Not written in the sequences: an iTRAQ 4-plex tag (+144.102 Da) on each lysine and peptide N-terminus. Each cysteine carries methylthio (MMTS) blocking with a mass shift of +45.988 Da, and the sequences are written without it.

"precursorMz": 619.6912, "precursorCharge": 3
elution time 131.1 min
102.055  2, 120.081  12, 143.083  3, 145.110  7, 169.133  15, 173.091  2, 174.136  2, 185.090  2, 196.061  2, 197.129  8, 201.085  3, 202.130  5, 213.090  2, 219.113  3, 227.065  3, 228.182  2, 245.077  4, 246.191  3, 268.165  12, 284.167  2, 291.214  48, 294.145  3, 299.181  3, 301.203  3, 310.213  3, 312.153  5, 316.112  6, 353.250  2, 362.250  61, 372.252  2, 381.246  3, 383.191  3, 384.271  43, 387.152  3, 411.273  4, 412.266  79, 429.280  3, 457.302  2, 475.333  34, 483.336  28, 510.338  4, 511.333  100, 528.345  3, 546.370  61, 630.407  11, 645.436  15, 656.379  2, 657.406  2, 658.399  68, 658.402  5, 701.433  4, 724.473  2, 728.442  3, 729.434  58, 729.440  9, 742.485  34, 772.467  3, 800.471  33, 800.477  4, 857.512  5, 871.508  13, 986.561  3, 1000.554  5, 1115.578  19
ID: GPLVFAAAEDPVALAK
Reliability: 99%
Alternative assignments: none in contention
Modifications: only the fixed ones
Elemental formula: C81[13C]6H141N19[15N]2O23
Precursor error: -7.2 ppm
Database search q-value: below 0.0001
Protein match: Large ribosomal subunit protein uL10 (rplJ, B5ELX0)
Position in protein: 78-93
Order taken from the database: none
Peak assignments: imm. E (102.055) | imm. F (120.081) | cleaved tag (145.110) | int(PV-28) (169.133) | int(AE-28) (173.091) | a1 (174.136) | int(PV) (197.129) | int(AE) (201.085) | b1 (202.130) | int(FA) (219.113) | int(ED-18) (227.065) | int(ED) (245.077) | int(PVA) (268.165) | y1 (291.214) | b2 (299.181) | int(PLV) (310.213) | int(DPV) (312.153) | int(AED) (316.112) | y2 (362.250) | int(PVAL) (381.246) | int(DPVA) (383.191) | a3 (384.271) | b3 (412.266) | y3 (475.333) | a4 (483.336) | b4 (511.333) | y4 (546.370) | a5 (630.407) | y5 (645.436) | b5 (658.402) | b6 (729.440) | y6 (742.485) | b7 (800.477) | y7 (857.512) | b8 (871.508) | y8 (986.561) | b9 (1000.554) | b10 (1115.578)

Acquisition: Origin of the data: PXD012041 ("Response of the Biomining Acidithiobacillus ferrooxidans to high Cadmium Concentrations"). Sample from Acidithiobacillus ferrooxidans ATCC 53993. Sample details: strain: ATCC 53993; material: cells; itraq mix: control (114), adapted to 100 mM CdSO4 (115), 60 min shock in 75 mM CdSO4 (116). Protease: trypsin. Tandem mass spectra were obtained on TripleTOF 5600.